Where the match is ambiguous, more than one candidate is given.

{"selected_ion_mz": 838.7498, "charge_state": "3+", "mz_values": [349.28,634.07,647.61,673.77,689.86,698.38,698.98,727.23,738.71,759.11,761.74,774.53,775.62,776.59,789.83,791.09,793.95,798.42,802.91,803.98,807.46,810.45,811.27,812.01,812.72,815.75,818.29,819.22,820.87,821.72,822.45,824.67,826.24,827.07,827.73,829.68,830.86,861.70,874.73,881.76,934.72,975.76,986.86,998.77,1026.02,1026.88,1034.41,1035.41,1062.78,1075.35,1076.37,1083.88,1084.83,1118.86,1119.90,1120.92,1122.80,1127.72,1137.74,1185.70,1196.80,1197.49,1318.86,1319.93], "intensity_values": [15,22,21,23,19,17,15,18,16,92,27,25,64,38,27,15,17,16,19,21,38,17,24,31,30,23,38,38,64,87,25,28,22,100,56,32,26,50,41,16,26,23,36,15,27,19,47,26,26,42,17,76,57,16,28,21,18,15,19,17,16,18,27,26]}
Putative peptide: SAITEEHIGSQLEGSTVQQAVSDK
Confidence: fairly high
Mods: none; Chemical formula: C104H172N30O42; Explained intensity: 32%; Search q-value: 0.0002; Neutral mass: 2513.228 Da; Residues the ladder does not order: S1-I8, G9-L12, Q19-A20, S22-K24
Labelled peaks: y3 = 349.28 | y6 = 647.61 | y7 = 775.62 | y8 = 874.73 | y9 = 975.76 | y10 = 1062.78 | y11 = 1119.90 | b8 = 881.76 | b12++ = 634.07 | b14++ = 727.23 | b16++ = 820.87 | b18++ = 934.72 | b20++ = 1034.41 | b21++ = 1083.88 | b15-H2O++ = 761.74 | b17-H2O++ = 861.70 | y7 isotope = 776.59 | y11 isotope = 1120.92

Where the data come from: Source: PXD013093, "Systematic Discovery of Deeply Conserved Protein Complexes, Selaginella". The material is from Selaginella moellendorffii. Sample conditions: run type: fraction series; material: green tissue; extract: native protein extract, size exclusion chromatography; fraction: SEC fraction 04. The peptides come from proteins digested with trypsin. Mass spectrometer used: Orbitrap Fusion Lumos. Expect fragment mass errors of up to 0.5 m/z.